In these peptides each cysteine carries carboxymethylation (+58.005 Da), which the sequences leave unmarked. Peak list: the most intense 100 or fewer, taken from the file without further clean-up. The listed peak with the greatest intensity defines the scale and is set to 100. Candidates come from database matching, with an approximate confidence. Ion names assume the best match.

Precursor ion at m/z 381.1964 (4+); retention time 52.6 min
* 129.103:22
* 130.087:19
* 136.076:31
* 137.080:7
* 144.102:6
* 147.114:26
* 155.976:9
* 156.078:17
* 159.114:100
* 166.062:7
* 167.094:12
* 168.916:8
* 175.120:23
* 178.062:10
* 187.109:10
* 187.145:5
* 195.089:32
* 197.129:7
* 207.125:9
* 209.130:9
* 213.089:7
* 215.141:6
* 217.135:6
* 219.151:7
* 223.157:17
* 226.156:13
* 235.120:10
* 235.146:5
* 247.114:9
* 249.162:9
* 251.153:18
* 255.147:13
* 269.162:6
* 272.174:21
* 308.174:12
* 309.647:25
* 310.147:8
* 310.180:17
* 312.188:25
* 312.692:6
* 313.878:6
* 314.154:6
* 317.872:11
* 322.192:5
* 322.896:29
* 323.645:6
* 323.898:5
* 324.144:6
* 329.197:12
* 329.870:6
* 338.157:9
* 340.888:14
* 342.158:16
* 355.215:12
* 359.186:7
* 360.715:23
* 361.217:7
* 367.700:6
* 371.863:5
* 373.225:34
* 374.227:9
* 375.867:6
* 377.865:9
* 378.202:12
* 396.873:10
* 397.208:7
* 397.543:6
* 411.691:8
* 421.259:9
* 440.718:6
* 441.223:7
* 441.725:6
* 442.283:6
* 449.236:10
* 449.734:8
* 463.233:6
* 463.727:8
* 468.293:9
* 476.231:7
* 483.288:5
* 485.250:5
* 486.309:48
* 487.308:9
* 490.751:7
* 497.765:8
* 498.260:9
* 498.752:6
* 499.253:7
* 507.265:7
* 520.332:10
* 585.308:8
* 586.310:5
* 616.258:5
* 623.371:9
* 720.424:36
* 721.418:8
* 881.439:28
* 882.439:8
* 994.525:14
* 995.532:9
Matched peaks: y1 +R at 175.120; y2 +P at 272.174; y3 +T at 373.225; y4 +L at 486.309; y5 +H at 623.371; y5++ at 312.188; y6 +P at 720.424; y6++ at 360.715; y7 +C at 881.439; y7++ at 441.223; y8 +I at 994.525; y8++ at 497.765; y9+++ +H at 377.865; y10+++ +G at 396.873; b2 +SV at 187.109; y2-NH3 at 255.147; y3-H2O at 355.215; y4-H2O at 468.293; y4-NH3++ at 235.146; a2 at 159.114; internal GHI at 308.174; internal FGH at 342.158; y5++ isotope at 312.692; y6++ isotope at 361.217; y3 isotope at 374.227; y9+++ isotope at 378.202; y10+++ isotope at 397.208; y10+++ 2nd isotope at 397.543; y7++ isotope at 441.725; y4 isotope at 487.308; y7 isotope at 882.439; y8 isotope at 995.532
Top candidate: SVFGHICPHLTPR (high)
PTMs: only the fixed ones
Formula: C68H104N20O18S
Calculated monoisotopic mass: 1520.7558 Da
Intensity explained: 45%
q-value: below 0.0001
From protein: Myb-binding protein 1A (Mybbp1a, Q7TPV4)
Location: 670-682
Protein's organism: Mus musculus
Measured neutral mass: 1520.756 Da

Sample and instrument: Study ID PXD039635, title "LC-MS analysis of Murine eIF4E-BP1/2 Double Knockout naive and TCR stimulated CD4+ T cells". The biological material was derived from Mus musculus. Sample details: material: CD4+ T cells. Digestion of the proteins employed trypsin. Data were collected on Orbitrap Fusion.